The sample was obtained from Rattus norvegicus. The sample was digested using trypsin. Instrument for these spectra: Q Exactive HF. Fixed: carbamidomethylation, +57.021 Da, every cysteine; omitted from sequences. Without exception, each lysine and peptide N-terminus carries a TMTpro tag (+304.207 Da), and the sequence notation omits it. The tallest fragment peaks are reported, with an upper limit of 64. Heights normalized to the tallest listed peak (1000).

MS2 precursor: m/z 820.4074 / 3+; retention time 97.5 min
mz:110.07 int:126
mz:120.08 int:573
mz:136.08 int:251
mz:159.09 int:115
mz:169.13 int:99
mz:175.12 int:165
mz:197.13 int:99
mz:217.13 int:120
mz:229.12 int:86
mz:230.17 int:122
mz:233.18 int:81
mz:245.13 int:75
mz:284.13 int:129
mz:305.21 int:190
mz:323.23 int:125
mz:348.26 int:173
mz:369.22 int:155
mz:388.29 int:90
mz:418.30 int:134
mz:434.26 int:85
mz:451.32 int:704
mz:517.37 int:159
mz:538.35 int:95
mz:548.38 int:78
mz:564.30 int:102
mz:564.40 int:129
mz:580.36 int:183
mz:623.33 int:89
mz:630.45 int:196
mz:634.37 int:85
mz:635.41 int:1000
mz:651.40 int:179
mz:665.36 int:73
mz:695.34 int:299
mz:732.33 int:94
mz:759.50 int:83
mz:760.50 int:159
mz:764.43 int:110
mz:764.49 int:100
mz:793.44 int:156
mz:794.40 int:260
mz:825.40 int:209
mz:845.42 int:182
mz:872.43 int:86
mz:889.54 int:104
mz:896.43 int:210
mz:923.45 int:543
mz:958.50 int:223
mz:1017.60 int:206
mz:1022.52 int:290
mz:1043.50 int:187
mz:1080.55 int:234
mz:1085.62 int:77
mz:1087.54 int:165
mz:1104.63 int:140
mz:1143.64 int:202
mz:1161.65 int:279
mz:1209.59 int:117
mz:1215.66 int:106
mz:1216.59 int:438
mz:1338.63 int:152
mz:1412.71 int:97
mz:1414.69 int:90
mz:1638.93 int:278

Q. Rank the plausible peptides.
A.
#1 SGDMVEVVEEGTEGLWYVR	99%

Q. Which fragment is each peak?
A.
mz,ion
136.08,imm Y
159.09,imm W
175.12,y1
305.21,tag ion
564.30,b3
623.33,y4
695.34,b4
793.44,y6
794.40,b5
923.45,b6
1022.52,b7
1080.55,y9
1209.59,y10
1338.63,y11

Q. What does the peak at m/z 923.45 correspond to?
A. m/z 923.45 is labelled b6, which refers to the first 6 residues (SGDMVE), charge 1+.

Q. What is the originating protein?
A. Guanine nucleotide exchange factor DBS (Mcf2l, Q63406), residues 1078 to 1096.

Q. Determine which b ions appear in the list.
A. b3, b4, b5, b6 and b7.

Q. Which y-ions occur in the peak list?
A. y1, y4, y6, y9, y10 and y11.